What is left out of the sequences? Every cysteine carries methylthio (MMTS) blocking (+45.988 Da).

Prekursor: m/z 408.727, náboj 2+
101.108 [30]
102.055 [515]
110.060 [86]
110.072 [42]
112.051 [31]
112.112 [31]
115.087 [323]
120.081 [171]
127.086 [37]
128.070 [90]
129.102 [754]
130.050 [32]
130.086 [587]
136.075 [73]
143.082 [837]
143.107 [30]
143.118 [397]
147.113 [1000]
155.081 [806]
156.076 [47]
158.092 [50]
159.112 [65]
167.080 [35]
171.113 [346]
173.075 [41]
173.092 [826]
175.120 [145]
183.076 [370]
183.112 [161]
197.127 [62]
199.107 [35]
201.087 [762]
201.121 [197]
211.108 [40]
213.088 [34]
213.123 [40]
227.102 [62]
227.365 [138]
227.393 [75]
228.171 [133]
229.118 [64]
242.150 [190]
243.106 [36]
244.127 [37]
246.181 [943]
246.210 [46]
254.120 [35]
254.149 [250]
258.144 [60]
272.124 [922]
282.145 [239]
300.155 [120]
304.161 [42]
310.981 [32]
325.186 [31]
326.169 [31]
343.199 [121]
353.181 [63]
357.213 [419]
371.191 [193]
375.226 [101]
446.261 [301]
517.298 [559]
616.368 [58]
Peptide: EAVAAEVK [confident]
Mods: none | Elemental formula: C35H61N9O13 | Calculated monoisotopic mass: 815.4389 Da | Share of listed intensity explained: 78% | Backbone bonds with an ion: 6 of 7 | Species: Homo sapiens | Measured neutral mass: 815.439 Da | Order not shown by the fragments: E1-A2
Explained peaks:
  147.11 y1
  246.18 y2
  272.12 internal AAE
  143.08 internal AA
  173.09 a2
  201.09 b2
  129.10 y1-H2O
  130.09 y1-NH3
  517.30 y5
  102.06 a1
  357.21 y3-H2O
  143.12 internal AV-CO
  183.08 b2-H2O
  171.11 internal AV
  115.09 internal AA-CO
  446.26 y4
  282.15 b3-H2O
  371.19 b4
  242.15 internal AVA
  228.17 y2-H2O
  343.20 a4
  300.16 b3
  375.23 y3
  229.12 internal EV
  353.18 b4-H2O
  616.37 y6
  211.11 internal EV-H2O
  101.11 imm K

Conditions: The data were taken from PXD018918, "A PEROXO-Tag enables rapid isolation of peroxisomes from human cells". The sample is from Homo sapiens. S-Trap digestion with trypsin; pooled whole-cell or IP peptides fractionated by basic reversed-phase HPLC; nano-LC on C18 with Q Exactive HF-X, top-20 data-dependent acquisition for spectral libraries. Experimental condition: strain: HEK293T; material: whole-cell lysate; extract: none (whole-cell digest); pool: Control-PEROXO and HA-PEROXO cells combined, high pH fractionated. Cleavage enzyme: trypsin. Acquisition was done on Q Exactive HF-X.